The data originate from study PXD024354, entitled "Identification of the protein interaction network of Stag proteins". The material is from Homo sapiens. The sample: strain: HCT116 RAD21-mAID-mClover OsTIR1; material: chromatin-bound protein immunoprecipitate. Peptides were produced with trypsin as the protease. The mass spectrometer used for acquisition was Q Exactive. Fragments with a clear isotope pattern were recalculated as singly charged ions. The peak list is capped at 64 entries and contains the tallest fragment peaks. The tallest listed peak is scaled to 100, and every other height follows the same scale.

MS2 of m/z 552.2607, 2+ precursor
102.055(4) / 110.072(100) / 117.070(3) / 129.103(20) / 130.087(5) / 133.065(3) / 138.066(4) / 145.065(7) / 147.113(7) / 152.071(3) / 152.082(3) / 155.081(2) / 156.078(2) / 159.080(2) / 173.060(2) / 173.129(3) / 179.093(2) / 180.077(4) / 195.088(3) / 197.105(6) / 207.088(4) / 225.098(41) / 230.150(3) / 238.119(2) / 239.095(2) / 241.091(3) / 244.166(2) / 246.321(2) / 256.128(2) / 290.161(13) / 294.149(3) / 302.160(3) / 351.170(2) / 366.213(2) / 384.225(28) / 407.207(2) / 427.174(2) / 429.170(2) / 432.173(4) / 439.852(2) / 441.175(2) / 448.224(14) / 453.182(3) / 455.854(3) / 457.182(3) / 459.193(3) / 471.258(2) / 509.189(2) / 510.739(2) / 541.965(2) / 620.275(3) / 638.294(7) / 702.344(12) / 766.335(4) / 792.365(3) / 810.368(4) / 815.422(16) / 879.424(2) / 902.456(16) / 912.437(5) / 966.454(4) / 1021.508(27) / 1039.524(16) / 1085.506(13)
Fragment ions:
imm H: 110.072
y1-H2O: 129.103
y1-NH3: 130.087
y1: 147.113
PG internal: 155.081
a2: 197.105
b2-H2O: 207.088
b2: 225.098
y2-CH4SO: 230.150
y2: 294.149
y3: 351.170
y4-CH4SO: 384.225
b4-H2O: 407.207
y4: 448.224
y5-CH4SO: 471.258
b7-H2O: 638.294
y8-CH4SO: 702.344
y8: 766.335
b9-H2O: 792.365
b9: 810.368
y9-CH4SO: 815.422
y9: 879.424
y10-CH4SO: 902.456
y10: 966.454
Best candidate: HSLSGSSPGM(+15.99)K
Estimated confidence: 99%
Mods: oxidation on M10; Backbone bonds with an ion: 7 of 10; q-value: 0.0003; Species: Homo sapiens; Order not shown by the fragments: S4-S7